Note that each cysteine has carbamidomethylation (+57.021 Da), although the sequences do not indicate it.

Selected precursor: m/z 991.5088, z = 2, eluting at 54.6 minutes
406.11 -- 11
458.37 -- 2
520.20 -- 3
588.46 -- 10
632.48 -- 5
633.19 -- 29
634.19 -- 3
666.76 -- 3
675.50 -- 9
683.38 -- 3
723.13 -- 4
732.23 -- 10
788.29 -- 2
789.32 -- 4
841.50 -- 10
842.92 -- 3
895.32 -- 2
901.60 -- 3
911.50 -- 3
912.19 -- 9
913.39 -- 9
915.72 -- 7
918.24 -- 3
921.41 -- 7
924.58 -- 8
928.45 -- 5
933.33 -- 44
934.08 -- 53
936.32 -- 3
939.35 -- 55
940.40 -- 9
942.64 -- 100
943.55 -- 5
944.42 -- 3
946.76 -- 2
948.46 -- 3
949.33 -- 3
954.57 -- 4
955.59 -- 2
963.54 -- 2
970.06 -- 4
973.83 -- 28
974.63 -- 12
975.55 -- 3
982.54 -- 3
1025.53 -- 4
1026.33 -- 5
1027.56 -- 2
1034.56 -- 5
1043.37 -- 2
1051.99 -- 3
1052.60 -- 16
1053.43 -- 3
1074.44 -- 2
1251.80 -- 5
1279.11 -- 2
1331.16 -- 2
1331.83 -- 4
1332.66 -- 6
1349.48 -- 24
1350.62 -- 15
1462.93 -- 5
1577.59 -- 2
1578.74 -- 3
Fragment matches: 406.11 (b3) | 520.20 (b4) | 588.46 (y5) | 633.19 (b5) | 634.19 (b5 iso1) | 675.50 (y12(2+)) | 732.23 (y13(2+)) | 841.50 (y8-H3PO4) | 921.41 (y8-H2O) | 939.35 (y8) | 940.40 (y8 iso1) | 942.64 (p-H3PO4(2+)) | 954.57 (y9-H3PO4) | 955.59 (y9-H3PO4 iso1) | 982.54 (p-H2O(2+)) | 1025.53 (b9-H2O) | 1034.56 (y9-H2O) | 1043.37 (b9) | 1052.60 (y9) | 1251.80 (y12-H3PO4) | 1332.66 (y12-NH3) | 1349.48 (y12) | 1350.62 (y12 iso1) | 1578.74 (b14)
Likeliest peptide: (+42.01)-SYINLPTVLPSS(+79.97)PSKTR (0.70); or (+42.01)-SYINLPTVLPS(+79.97)SPSKTR (0.25)
Localization is not certain.
Protein's organism: Mus musculus; Observed mass: 1981.003 Da

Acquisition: Organism(s): Mus musculus. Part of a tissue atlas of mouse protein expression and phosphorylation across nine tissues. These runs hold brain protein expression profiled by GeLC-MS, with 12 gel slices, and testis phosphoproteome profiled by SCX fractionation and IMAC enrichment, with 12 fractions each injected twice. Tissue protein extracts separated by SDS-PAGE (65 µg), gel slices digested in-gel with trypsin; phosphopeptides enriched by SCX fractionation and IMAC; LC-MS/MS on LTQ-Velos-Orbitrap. The sample: run type: fraction series; material: testis; extract: phosphopeptides, SCX-IMAC enrichment; fraction: 3. The digesting enzyme was trypsin. Note that fragmentation was by CID. MS2 resolution: low (0.5 m/z tolerance).